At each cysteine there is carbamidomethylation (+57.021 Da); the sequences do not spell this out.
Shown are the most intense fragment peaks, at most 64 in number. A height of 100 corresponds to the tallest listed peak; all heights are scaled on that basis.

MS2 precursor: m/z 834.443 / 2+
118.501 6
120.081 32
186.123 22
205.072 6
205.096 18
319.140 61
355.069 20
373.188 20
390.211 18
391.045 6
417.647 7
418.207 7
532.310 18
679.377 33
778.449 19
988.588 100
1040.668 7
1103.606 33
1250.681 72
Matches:
1) FGNVFDPIVFGSIQK (0.99)
Mods: none
Calculated mass: 1666.8719 Da
Share of listed intensity explained: 82%
From protein: Type IX secretion system membrane protein, PorP/SprF family (SAMN05444388_101236, A0A1M5G4C5)
Position in protein: 138-152
Order taken from the database: F1-G2, P7-I8, G11-K15
Peak identities: 120.081 = imm. F; 205.096 = b2; 319.140 = b3; 390.211 = a4; 418.207 = b4; 532.310 = y5; 679.377 = y6; 778.449 = y7; 988.588 = y9; 1103.606 = y10; 1250.681 = y11

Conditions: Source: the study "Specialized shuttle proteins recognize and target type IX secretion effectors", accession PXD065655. The sample was sourced from Flavobacterium johnsoniae. Conditions of this sample: strain: CJ1827 (streptomycin-resistant derivative of ATCC 17061); material: cell lysate; medium: Casitone Yeast Extract (CYE); extract: anti-GFP co-immunoprecipitation after DSSO cross-linking. Proteins were subjected to digestion with trypsin. Spectrometer: Q Exactive Plus. Multiply charged fragments may be listed at their singly charged m/z, since the data were charge-deconvoluted.